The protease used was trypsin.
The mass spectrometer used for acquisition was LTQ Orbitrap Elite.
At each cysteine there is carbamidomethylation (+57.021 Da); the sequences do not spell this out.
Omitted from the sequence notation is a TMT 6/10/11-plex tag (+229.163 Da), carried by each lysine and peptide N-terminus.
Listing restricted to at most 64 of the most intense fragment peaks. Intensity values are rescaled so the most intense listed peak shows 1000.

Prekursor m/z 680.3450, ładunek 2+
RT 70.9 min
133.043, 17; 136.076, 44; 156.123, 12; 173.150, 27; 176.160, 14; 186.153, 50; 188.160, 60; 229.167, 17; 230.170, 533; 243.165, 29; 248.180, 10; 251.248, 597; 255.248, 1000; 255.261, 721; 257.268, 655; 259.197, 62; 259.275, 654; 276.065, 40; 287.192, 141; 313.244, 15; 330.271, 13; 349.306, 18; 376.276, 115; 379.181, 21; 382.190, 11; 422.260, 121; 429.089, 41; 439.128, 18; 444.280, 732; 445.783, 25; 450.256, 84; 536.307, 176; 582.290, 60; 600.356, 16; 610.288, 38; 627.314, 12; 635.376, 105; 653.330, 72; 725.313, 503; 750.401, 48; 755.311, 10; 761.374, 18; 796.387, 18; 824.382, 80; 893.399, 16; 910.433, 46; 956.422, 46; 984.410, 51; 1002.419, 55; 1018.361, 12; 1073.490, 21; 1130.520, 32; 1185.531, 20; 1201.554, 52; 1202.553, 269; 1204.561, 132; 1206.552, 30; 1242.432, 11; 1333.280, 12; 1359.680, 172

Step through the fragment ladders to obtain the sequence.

Converting the precursor at m/z 680.3450 (2+) to neutral mass gives 1358.675 Da.

y ions read from the C-terminal end; the starting point is water plus a proton (19.018):
y1 376.276: +357.258 = K(+229.16)
y2 536.307: +160.031 = C(+57.02)
y3 635.376: +99.069 = V
y4 750.401: +115.025 = D
y5 910.433: +160.032 = C(+57.02)
y6 1073.490: +163.057 = Y
MH+ minus the last y ion: 286.19 = G with the terminal +229.16

b series from the N-terminal end, starting value H+ (1.007):
b1 287.192: +286.185 = G with the terminal +229.16
b2 450.256: +163.064 = Y
b3 610.288: +160.032 = C(+57.02)
b4 725.313: +115.025 = D
b5 824.382: +99.069 = V
b6 984.410: +160.028 = C(+57.02)
From the final b ion to the full peptide (MH+, water subtracted): 357.26 = K(+229.16)

The match is the peptide GYCDVCK. Its calculated mass is 1358.673 Da.

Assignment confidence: 99%
Peak labels:
- 133.04: immonium C(cam)
- 136.08: immonium Y
- 230.17: intact tag
- 259.20: a_1
- 287.19: b_1
- 376.28: y_1
- 422.26: a_2
- 439.13: internal-YCD
- 450.26: b_2
- 536.31: y_2
- 582.29: a_3
- 610.29: b_3
- 635.38: y_3
- 725.31: b_4
- 750.40: y_4
- 796.39: a_5
- 824.38: b_5
- 893.40: y_5-NH3
- 910.43: y_5
- 956.42: a_6
- 984.41: b_6
- 1073.49: y_6
- 1359.68: p